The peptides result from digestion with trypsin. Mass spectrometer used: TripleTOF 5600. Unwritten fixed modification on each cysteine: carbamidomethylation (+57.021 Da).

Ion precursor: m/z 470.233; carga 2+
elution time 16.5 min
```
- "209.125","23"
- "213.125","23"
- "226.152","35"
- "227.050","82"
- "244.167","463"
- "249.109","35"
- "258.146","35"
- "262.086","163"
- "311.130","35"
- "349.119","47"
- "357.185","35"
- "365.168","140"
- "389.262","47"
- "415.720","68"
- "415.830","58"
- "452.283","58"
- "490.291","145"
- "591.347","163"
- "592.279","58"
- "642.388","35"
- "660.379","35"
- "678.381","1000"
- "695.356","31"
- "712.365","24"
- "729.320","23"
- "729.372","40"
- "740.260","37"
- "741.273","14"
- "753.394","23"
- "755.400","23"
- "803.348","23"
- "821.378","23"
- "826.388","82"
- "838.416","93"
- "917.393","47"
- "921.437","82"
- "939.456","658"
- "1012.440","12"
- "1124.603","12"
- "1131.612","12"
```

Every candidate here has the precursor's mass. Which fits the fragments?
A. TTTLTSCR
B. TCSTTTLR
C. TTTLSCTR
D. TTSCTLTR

B

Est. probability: 99%
Explained peaks: 591.347 -> y5; 678.381 -> y6 +S; 838.416 -> y7 +C; 262.086 -> b2 +TC; 349.119 -> b3 +S; 821.378 -> y7-NH3; 939.456 -> precursor